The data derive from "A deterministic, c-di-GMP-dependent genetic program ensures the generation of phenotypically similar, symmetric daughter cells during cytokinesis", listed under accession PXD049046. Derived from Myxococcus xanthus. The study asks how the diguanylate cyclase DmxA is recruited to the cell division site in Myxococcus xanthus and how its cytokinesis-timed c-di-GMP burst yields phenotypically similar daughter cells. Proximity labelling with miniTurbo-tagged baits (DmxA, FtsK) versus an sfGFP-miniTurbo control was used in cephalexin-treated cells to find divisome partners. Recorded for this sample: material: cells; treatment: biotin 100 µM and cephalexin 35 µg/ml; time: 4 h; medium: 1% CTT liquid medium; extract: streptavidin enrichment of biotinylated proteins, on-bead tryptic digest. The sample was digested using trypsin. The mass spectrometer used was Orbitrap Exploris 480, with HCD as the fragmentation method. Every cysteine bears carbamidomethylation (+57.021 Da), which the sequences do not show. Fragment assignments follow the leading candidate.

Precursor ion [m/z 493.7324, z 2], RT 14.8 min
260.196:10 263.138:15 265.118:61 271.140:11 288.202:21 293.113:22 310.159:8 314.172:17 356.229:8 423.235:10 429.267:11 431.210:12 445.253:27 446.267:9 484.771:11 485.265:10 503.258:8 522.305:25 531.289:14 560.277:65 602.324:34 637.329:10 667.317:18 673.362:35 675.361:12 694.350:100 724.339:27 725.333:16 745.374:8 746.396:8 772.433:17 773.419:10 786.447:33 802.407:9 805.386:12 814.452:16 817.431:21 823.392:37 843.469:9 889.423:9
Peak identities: 423.235 y3 +TFR, 522.305 y4 +V, 637.329 y5 +D, 694.350 y6 +G, 823.392 y7 +E, 293.113 b2 +YE, 310.159 y5-H2O^2, 805.386 y7-H2O, 265.118 a2
Peptide: YEGDVTFR (confidence 0.99)
PTMs: none
Error: -0.3 ppm
Matched intensity: 35%
Bond coverage: 5 of 7
Neutral mass: 985.450 Da
Order not shown by the fragments: T6-R8